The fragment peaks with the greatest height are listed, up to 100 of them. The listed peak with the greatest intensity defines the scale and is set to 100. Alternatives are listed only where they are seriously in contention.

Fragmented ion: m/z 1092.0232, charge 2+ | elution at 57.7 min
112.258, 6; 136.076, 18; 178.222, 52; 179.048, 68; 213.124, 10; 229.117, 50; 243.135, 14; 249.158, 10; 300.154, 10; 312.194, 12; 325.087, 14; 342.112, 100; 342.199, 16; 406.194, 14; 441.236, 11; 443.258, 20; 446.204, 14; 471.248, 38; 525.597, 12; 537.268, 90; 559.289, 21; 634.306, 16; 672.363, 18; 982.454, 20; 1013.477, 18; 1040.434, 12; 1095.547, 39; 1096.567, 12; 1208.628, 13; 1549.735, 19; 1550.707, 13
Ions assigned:
immonium Y	136.08
y1	179.05
b2	229.12
EL internal	243.14
y2	342.11
b3	342.20
LEY internal	406.19
PSFN internal	446.20
b4	471.25
PPDNL internal	537.27
PSFNI internal	559.29
b5	634.31
PSFNIL internal	672.36
y8	1013.48
y13	1549.74
Ranked matches:
* VELEYPPDNLPSFNILYC[+57.0215], probability 0.90
Chemical formula: C101H147N21O31S
Bond coverage: 7 of 17
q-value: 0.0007
Precursor neutral mass: 2182.032 Da
Order not shown by the fragments: V1-E2, P6-L10, P11-L16

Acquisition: Conditions of this sample: run type: standard; material: synthetic tryptic peptide pool. Instrument and fragmentation method: Orbitrap Fusion ETD, HCD. Origin: chemical peptide synthesis.